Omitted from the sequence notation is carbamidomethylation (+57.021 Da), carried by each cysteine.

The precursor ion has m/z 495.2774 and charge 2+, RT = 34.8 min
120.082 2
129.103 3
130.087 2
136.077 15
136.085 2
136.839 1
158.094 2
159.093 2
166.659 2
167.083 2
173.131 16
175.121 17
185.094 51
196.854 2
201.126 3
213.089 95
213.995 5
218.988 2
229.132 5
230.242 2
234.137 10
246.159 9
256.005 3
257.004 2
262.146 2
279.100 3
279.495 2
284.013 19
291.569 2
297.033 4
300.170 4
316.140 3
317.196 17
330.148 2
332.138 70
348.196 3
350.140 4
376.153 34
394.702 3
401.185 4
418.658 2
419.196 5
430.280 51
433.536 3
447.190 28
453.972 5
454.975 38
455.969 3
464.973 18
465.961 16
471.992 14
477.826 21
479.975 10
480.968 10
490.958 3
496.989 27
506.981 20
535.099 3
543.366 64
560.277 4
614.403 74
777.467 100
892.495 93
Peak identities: 136.08 (immonium Y), 158.09 (y1-NH3+), 175.12 (y1+), 185.09 (a2+), 213.09 (b2+), 229.13 (y2-NH3+), 246.16 (y2+), 279.10 (int DY), 300.17 (y3-NH3+), 317.20 (y3+), 348.20 (int YAI), 350.14 (int DYA), 376.15 (b3+), 419.20 (a4+), 430.28 (y4+), 447.19 (b4+), 543.37 (y5+), 560.28 (b5+), 614.40 (y6+), 777.47 (y7+), 892.50 (y8+)
ID: PDYAILAAR
Confidence: almost certain, 99%
Mods: none | Chemical formula: C45H72N12O13 | Backbone bonds with an ion: 8 of 8 | Protein match: Ribonucleoside-diphosphate reductase large subunit (RRM1, P23921) | Location: 72-80 | Species: Homo sapiens | Observed mass: 988.540 Da | Residues the ladder does not order: none

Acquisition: Sample species: Homo sapiens. For these spectra the fragmentation method was HCD.